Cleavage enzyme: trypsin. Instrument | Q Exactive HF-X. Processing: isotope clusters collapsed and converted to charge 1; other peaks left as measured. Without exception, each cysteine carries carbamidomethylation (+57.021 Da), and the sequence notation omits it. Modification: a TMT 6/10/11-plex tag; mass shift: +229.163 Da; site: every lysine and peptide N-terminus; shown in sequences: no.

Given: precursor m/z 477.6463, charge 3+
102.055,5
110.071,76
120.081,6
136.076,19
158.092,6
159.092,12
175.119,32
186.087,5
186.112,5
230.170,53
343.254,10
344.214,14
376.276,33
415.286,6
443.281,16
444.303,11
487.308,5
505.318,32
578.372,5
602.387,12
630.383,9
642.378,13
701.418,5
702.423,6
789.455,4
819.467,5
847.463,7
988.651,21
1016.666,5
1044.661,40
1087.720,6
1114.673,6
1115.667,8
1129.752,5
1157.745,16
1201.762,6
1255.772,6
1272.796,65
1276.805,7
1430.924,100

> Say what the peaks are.
y1 = 175.119, y6 = 988.651, y7 = 1087.720, b1 = 344.214, b2 = 443.281, b5 = 1044.661, b6 = 1157.745, y1-NH3 = 158.092, a2 = 415.286, a5 = 1016.666, a6 = 1129.752, prec = 1430.924, int PFK = 602.387, immonium F = 120.081, cleaved tag = 230.170

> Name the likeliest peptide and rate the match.
  NVPFKIVR	99%